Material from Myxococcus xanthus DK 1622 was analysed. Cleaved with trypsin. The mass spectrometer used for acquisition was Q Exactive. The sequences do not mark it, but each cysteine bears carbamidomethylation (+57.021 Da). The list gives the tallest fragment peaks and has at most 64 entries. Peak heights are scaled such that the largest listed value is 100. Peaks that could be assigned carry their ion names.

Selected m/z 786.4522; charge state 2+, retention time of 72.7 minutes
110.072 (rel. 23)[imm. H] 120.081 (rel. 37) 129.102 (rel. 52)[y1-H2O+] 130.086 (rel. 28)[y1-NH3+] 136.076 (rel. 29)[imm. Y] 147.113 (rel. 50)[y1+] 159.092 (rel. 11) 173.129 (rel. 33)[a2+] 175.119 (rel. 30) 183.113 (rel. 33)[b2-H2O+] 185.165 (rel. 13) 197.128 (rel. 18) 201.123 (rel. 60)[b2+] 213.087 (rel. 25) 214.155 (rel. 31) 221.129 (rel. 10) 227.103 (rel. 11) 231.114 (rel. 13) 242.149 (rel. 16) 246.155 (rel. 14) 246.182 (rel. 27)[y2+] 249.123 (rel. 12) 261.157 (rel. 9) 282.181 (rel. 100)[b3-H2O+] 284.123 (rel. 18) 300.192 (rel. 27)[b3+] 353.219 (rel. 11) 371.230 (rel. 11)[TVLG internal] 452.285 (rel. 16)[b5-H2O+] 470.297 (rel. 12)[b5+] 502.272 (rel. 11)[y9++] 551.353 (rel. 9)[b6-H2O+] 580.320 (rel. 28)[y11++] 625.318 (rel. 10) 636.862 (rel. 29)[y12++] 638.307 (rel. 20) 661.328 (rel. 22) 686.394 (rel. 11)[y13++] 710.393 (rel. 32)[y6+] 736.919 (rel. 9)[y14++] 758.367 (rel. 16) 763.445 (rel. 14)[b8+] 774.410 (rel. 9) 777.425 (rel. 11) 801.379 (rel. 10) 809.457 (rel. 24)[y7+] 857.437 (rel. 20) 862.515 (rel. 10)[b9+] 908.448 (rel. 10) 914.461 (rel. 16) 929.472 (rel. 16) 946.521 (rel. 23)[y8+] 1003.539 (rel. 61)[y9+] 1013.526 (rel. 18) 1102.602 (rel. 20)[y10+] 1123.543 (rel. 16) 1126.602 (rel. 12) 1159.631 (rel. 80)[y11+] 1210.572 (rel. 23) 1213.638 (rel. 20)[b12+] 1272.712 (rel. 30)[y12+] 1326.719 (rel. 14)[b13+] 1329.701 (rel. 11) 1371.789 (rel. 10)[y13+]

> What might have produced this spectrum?
VTVLGVGHVGMYLVK (0.99)

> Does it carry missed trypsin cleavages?
No missed cleavages.